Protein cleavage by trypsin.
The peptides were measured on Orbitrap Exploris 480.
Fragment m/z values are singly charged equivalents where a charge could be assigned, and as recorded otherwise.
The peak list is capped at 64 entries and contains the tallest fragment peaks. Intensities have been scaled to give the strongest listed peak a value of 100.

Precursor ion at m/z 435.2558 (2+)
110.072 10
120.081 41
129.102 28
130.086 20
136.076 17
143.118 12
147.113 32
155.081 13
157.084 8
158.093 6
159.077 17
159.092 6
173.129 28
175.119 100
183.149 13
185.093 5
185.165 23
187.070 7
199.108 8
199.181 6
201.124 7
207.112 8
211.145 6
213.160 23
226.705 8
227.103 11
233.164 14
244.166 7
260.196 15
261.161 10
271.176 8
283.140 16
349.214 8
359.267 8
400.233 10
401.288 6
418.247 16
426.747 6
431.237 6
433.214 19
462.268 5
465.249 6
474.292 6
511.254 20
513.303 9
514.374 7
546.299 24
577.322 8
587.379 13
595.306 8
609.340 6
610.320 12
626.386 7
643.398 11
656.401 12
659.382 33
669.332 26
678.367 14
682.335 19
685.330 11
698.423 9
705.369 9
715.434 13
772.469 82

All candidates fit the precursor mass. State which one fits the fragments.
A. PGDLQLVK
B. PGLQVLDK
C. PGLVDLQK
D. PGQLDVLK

(D)
Ion matches (b and y): 7 for A, 5 for B, 4 for C and 10 for D.

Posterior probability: 90%
Ions assigned: y1-H2O = 129.10, y1-NH3 = 130.09, y1 = 147.11, b2 = 155.08, y2 = 260.20, b3 = 283.14, y6-H2O++ = 349.21, y3 = 359.27, prec-NH3++ = 426.75, y4 = 474.29, b5 = 511.25, y5 = 587.38, b6 = 610.32, y6 = 715.43